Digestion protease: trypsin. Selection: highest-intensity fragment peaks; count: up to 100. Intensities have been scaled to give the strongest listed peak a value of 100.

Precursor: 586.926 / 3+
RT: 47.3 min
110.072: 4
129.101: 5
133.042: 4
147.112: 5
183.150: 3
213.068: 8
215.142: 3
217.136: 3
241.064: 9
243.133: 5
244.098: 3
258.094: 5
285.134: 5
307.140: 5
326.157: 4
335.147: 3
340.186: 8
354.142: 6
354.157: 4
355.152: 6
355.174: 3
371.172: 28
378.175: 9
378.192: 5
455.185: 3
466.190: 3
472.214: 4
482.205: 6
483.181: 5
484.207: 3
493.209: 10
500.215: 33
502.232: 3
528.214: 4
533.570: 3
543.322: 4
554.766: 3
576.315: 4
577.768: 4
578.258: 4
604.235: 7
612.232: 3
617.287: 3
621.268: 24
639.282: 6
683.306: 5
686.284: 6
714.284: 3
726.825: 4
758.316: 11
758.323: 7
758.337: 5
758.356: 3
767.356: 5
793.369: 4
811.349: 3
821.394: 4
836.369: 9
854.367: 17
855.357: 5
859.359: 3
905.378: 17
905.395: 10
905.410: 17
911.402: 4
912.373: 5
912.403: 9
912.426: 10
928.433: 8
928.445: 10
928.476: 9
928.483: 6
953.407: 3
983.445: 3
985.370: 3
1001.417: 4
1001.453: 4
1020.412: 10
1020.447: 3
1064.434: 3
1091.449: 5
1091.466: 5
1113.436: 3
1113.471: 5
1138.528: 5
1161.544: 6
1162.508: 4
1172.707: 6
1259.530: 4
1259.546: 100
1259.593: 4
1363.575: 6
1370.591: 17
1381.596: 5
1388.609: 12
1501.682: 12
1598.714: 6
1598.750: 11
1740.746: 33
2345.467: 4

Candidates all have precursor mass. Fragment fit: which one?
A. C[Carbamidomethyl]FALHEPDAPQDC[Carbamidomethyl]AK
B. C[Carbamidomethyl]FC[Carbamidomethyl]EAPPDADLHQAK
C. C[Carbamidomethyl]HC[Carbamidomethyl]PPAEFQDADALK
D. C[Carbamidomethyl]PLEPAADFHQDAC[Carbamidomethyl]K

Answer D: C[Carbamidomethyl]PLEPAADFHQDAC[Carbamidomethyl]K.

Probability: 0.99
Fragment assignments: 147.11 [y1+], 307.14 [y2+], 378.18 [y3+], 493.21 [y4+], 621.27 [y5+], 758.32 [y6+], 905.40 [y7+], 1020.41 [y8+], 1091.45 [y9+], 1162.51 [y10+], 1259.55 [y11+], 1388.61 [y12+], 1501.68 [y13+], 1598.71 [y14+], 258.09 [b2+], 371.17 [b3+], 500.22 [b4+], 854.37 [b8+], 1001.45 [b9+], 1381.60 [b12+], 726.83 [b13++], 129.10 [y1-H2O+], 604.24 [y5-NH3+], 1370.59 [y12-H2O+], 686.28 [y12-NH3++], 482.21 [b4-H2O+], 836.37 [b8-H2O+], 983.45 [b9-H2O+], 1363.58 [b12-H2O+], 133.04 [a1+], 243.13 [int. LE], 285.13 [int. FH], 340.19 [int. PLE], 502.23 [int. PAADF], 110.07 [imm H]